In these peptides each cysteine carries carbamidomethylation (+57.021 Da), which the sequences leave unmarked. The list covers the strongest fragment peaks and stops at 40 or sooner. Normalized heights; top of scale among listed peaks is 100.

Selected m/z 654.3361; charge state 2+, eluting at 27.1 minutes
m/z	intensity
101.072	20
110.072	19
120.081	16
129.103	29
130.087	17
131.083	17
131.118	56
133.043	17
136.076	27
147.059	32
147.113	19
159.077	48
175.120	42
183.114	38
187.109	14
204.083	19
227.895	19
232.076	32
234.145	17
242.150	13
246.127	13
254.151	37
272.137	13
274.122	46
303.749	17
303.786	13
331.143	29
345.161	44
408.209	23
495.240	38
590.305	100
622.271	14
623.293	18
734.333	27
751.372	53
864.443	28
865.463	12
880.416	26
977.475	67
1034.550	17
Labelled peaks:
147.113 y1
234.145 y2
408.209 y4
495.240 y5
623.293 y6
864.443 y8
1034.550 y10
274.122 b2
345.161 b3
129.103 y1-H2O
130.087 y1-NH3
734.333 y7-NH3
246.127 a2
331.143 CAV internal
101.072 imm. Q
133.043 imm. C(cam)
Peptide: ICAVIQQSSSSK (almost certain)
PTMs: only the fixed ones
Elemental formula: C53H94N16O20S
Calculated mass: 1306.6551 Da
Error: +1.9 ppm
Bond coverage: 8 of 11
From protein: SD01848p (CPT2, Q8MQY1)
Position in protein: 684-695
Species: Drosophila melanogaster
Neutral mass: 1306.658 Da

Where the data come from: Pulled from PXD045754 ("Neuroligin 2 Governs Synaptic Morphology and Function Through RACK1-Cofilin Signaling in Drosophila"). Source organism: Drosophila melanogaster. Sample details: extract: affinity pull-down. The protein sample was treated with trypsin for digestion. Fragmentation by HCD; spectra measured on Q Exactive.